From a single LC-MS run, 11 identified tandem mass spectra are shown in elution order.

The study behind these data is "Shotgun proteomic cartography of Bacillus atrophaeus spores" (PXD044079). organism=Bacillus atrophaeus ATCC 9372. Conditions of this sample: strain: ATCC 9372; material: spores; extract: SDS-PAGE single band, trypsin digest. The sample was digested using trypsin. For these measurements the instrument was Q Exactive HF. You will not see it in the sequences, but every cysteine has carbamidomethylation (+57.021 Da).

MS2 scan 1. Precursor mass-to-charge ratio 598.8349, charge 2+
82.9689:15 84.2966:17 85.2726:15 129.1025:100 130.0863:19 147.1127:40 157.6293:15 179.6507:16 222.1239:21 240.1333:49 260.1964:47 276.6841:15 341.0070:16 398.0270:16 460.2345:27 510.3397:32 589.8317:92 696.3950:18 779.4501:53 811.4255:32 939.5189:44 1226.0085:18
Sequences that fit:
- EKKDADHIIK	near certain
Chemical formula: C52H89N15O17
Cleavages seen: 6 of 9
Protein's organism: Bacillus atrophaeus
Peak labels: {"129.1025": "y1-H2O", "130.0863": "y1-NH3", "147.1127": "y1", "240.1333": "b2-H2O", "260.1964": "y2", "460.2345": "b8-H2O++", "510.3397": "y4", "589.8317": "p-H2O++", "696.3950": "y6", "811.4255": "y7", "939.5189": "y8"}

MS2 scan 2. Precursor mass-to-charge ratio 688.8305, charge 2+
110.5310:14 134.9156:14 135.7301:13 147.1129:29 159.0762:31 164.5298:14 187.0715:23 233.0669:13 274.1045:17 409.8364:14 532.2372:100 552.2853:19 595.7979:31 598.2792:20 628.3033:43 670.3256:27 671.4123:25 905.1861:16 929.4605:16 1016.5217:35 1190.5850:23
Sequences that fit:
- DASSSEEPKGLEK	very likely
Chemical formula: C56H93N15O25
Cleavages seen: 5 of 12
Protein's organism: Bacillus atrophaeus
Peak labels: {"147.1129": "y1", "159.0762": "a2", "187.0715": "b2", "274.1045": "b3", "552.2853": "y10++", "595.7979": "y11++", "671.4123": "y6", "1016.5217": "y9", "1190.5850": "y11"}

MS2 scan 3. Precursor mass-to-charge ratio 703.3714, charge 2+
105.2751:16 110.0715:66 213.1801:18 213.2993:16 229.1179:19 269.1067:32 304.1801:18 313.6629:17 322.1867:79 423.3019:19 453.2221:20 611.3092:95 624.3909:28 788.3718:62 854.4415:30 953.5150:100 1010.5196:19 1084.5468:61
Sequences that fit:
- LAHMVDDKLHAR	very likely
Chemical formula: C60H100N20O17S
Cleavages seen: 5 of 11
Protein's organism: Bacillus atrophaeus
Peak labels: {"110.0715": "H immonium", "269.1067": "int. HM", "304.1801": "b3-H2O", "322.1867": "b3", "453.2221": "b4", "611.3092": "y10++", "624.3909": "y5", "854.4415": "y7", "953.5150": "y8", "1084.5468": "y9"}

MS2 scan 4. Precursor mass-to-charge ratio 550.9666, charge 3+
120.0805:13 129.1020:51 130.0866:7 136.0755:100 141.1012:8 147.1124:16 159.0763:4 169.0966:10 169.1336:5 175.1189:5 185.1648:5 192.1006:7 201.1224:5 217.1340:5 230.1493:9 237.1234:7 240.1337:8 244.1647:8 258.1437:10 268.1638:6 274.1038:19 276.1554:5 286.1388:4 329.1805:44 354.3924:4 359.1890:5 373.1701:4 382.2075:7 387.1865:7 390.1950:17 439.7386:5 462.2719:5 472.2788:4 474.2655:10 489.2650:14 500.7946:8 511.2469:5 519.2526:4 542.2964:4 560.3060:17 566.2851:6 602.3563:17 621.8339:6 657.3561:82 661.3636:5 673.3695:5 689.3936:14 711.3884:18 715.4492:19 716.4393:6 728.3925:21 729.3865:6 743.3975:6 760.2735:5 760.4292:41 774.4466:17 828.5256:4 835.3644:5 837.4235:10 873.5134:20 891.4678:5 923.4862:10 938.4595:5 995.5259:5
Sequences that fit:
- KLGYLNAYAPAVNEK	near certain
Chemical formula: C76H119N19O22
Cleavages seen: 10 of 14
Protein's organism: Bacillus atrophaeus
Peak labels: {"129.1020": "y1-H2O", "130.0866": "y1-NH3", "136.0755": "Y immonium", "141.1012": "b3-H2O++", "147.1124": "y1", "169.0966": "int. AP", "240.1337": "int. APA", "258.1437": "y2-H2O", "268.1638": "int. PAV", "276.1554": "y2", "329.1805": "y6++", "373.1701": "y3-NH3", "382.2075": "int. PAVN", "390.1950": "y3", "462.2719": "b4", "489.2650": "y4", "511.2469": "int. PAVNE", "542.2964": "y5-H2O", "560.3060": "y5", "657.3561": "y6", "689.3936": "b6", "728.3925": "y7", "743.3975": "b7-NH3", "760.4292": "b7", "891.4678": "y8", "923.4862": "b8"}

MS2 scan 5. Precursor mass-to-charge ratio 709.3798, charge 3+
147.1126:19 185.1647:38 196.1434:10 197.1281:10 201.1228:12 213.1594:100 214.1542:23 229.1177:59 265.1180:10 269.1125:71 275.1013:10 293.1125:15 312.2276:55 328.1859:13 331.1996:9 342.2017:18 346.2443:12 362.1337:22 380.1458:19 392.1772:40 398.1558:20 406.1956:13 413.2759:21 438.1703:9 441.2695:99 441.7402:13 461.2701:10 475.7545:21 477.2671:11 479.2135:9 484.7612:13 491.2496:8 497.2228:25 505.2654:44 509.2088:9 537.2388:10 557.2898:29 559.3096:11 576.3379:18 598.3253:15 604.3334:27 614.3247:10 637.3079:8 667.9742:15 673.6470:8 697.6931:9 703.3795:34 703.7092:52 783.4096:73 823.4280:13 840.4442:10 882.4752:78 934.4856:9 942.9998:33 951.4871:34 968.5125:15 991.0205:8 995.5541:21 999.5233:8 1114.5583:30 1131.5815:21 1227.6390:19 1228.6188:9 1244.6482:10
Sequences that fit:
- QIVDRLDQYIVGQHDAKK	very likely
Chemical formula: C93H152N28O29
Cleavages seen: 11 of 17
Protein's organism: Bacillus atrophaeus
Peak labels: {"147.1126": "y1", "185.1647": "int. IV-CO", "201.1228": "int. LD-CO", "213.1594": "int. IV", "214.1542": "a2", "229.1177": "int. LD", "328.1859": "int. IVD", "346.2443": "y3", "438.1703": "int. GQHD", "441.7402": "y8++", "461.2701": "y4", "475.7545": "b8-H2O++", "484.7612": "b8++", "557.2898": "b9-H2O++", "598.3253": "y5", "614.3247": "b10-NH3++", "703.3795": "p-H2O+++", "703.7092": "p-NH3+++", "783.4096": "y7", "823.4280": "b7-NH3", "840.4442": "b7", "882.4752": "y8", "934.4856": "y16-NH3++", "942.9998": "y16++", "951.4871": "b8-NH3", "968.5125": "b8", "991.0205": "y17-NH3++", "995.5541": "y9", "999.5233": "y17++", "1114.5583": "b9-NH3", "1131.5815": "b9", "1227.6390": "b10-NH3", "1244.6482": "b10"}

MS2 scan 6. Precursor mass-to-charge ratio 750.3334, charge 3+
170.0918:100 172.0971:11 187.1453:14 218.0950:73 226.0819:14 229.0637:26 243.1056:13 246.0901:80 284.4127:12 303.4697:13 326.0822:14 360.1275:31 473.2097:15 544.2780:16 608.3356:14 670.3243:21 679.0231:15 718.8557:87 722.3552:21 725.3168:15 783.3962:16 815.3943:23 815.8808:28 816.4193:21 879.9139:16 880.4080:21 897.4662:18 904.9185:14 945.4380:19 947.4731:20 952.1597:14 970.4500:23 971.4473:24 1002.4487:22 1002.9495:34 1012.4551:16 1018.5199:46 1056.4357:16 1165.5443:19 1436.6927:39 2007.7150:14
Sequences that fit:
- NMNMEVNNHM(+15.99)AMIEENAIK	very likely
Chemical formula: C90H149N27O32S4
Cleavages seen: 7 of 18
Protein's organism: Bacillus atrophaeus
Peak labels: {"218.0950": "a2", "229.0637": "b2-NH3", "246.0901": "b2", "360.1275": "b3", "815.3943": "y14++", "879.9139": "y15++", "880.4080": "y15++ M+1", "945.4380": "y16++", "947.4731": "y8", "970.4500": "y17-CH4SO++", "1002.4487": "y17++", "1002.9495": "y17++ M+1", "1018.5199": "y9", "1165.5443": "y10"}

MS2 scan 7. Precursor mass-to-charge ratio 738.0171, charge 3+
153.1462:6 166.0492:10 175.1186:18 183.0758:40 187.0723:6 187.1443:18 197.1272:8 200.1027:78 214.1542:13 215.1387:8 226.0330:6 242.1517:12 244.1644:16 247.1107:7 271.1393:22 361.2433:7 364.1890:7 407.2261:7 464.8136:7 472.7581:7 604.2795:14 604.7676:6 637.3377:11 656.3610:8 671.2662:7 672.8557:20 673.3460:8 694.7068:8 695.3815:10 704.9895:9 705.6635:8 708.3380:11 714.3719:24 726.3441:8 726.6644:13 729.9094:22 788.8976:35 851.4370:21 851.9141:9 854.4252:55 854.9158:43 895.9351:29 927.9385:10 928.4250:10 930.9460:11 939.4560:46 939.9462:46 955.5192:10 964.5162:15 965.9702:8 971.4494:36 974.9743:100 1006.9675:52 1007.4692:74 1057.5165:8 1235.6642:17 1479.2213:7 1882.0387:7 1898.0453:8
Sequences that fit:
- AQASM(+15.99)MTMASLEMTNPAVRR	very likely
Chemical formula: C88H154N28O30S4
Cleavages seen: 9 of 19
Protein's organism: Bacillus atrophaeus
Peak labels: {"175.1186": "y1", "183.0758": "b2-NH3", "200.1027": "b2", "271.1393": "b3", "472.7581": "y8++", "637.3377": "y11++", "672.8557": "y12++", "788.8976": "y14++", "854.4252": "y15++", "895.9351": "y16-CH4SO++", "927.9385": "y16++", "939.4560": "y17-CH4SO++", "971.4494": "y17++", "974.9743": "y18-CH4SO++", "1006.9675": "y18++", "1007.4692": "y18++ M+1"}

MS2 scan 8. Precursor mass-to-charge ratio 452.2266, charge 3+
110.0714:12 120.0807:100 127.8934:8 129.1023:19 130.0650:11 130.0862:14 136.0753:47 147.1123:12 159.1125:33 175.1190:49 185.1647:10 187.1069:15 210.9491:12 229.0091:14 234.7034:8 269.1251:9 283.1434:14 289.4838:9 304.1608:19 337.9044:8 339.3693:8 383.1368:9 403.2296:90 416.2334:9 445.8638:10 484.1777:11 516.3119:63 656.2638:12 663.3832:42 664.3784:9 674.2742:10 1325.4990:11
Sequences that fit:
- TTEGMTAFIVER	very likely
Chemical formula: C58H95N15O20S
Cleavages seen: 5 of 11
Protein's organism: Bacillus atrophaeus
Peak labels: {"120.0807": "F immonium", "175.1190": "y1", "304.1608": "y2", "403.2296": "y3", "516.3119": "y4", "663.3832": "y5", "674.2742": "b7-H2O"}

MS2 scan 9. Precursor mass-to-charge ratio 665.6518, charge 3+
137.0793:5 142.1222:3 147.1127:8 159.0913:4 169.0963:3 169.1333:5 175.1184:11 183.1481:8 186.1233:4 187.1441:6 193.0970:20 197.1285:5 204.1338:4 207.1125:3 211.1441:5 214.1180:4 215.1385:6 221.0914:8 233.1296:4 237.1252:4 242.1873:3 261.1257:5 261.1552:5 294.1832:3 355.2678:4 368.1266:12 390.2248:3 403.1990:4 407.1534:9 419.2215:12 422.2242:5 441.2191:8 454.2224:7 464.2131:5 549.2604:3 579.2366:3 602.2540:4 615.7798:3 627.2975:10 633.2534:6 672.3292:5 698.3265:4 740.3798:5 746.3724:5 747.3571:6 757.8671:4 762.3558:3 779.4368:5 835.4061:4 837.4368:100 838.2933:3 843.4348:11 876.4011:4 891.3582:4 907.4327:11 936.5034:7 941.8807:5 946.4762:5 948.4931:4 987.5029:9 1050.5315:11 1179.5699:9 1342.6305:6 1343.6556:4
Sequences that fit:
- GYM(+15.99)LTAYENVPLWHER	near certain
Chemical formula: C91H131N23O26S
Cleavages seen: 10 of 15
Protein's organism: Bacillus atrophaeus
Peak labels: {"159.0913": "W immonium", "169.1333": "int. VP-CO", "175.1184": "y1", "183.1481": "int. PL-CO", "186.1233": "int. NV-CO", "187.1441": "int. LT-CO", "193.0970": "a2", "197.1285": "int. VP", "211.1441": "int. PL", "214.1180": "int. NV", "215.1385": "int. LT", "221.0914": "b2", "233.1296": "int. M(+15.99)L-CO", "261.1257": "int. M(+15.99)L", "368.1266": "b3", "407.1534": "int. YEN", "419.2215": "y6++", "441.2191": "y3", "627.2975": "y4", "740.3798": "y5", "757.8671": "y12++", "837.4368": "y6", "936.5034": "y7", "1050.5315": "y8"}

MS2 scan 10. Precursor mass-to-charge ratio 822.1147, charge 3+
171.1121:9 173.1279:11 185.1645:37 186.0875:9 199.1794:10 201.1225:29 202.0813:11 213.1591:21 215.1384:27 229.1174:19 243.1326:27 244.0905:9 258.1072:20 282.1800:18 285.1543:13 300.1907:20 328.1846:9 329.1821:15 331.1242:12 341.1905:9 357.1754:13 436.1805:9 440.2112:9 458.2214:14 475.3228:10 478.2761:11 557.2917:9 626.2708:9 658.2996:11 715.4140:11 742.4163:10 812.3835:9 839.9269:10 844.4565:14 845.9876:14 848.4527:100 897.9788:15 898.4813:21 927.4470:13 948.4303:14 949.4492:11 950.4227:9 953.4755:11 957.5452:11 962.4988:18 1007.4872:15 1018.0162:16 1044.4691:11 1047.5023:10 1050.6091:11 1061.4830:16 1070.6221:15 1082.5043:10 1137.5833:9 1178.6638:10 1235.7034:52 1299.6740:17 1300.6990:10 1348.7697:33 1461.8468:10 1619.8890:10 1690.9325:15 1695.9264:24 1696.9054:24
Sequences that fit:
- VISLQEVPDALNDILENKIQGR	very likely
Chemical formula: C107H182N30O36
Cleavages seen: 10 of 21
Protein's organism: Bacillus atrophaeus
Peak labels: {"185.1645": "a2", "213.1591": "b2", "282.1800": "b3-H2O", "300.1907": "b3", "329.1821": "int. SLQ", "357.1754": "int. QEV", "458.2214": "int. SLQE", "715.4140": "y6", "742.4163": "y13++", "839.9269": "y15-NH3++", "844.4565": "y7", "848.4527": "y15++", "897.9788": "y16++", "898.4813": "y16++ M+1", "957.5452": "y8", "962.4988": "y17++", "1018.0162": "y18-NH3++", "1070.6221": "y9", "1695.9264": "y15"}

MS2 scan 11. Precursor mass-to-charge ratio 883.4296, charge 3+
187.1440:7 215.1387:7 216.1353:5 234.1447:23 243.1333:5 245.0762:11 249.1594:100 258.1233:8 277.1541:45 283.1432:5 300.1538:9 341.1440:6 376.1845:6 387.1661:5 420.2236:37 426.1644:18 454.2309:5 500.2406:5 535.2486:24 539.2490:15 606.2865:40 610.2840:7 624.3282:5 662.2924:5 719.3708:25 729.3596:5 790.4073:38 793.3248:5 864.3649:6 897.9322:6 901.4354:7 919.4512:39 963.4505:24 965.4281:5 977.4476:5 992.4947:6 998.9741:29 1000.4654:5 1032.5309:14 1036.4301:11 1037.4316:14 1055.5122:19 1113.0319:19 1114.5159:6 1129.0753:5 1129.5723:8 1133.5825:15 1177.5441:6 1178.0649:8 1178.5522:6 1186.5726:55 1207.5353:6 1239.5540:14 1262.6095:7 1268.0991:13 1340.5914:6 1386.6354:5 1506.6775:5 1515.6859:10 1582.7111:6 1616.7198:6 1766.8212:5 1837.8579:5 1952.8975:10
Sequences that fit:
- IYFDLAMNRDFETLEALADWSK	near certain
Chemical formula: C121H178N28O37S
Cleavages seen: 17 of 21
Protein's organism: Bacillus atrophaeus
Peak labels: {"187.1440": "int. TL-CO", "215.1387": "int. TL", "216.1353": "y2-H2O", "234.1447": "y2", "243.1333": "int. LE", "249.1594": "a2", "277.1541": "b2", "300.1538": "int. DLA", "376.1845": "int. FDL", "420.2236": "y3", "426.1644": "int. YFD", "535.2486": "y4", "539.2490": "b4", "606.2865": "y5", "719.3708": "y6", "790.4073": "y7", "897.9322": "y15++", "901.4354": "y8-H2O", "919.4512": "y8", "963.4505": "y16++", "998.9741": "y17++", "1032.5309": "y9", "1055.5122": "y18++", "1113.0319": "y19++", "1133.5825": "y10", "1177.5441": "y20-H2O++", "1178.0649": "y20-NH3++", "1186.5726": "y20++", "1262.6095": "y11", "1268.0991": "y21++", "1386.6354": "b11", "1515.6859": "b12", "1616.7198": "b13"}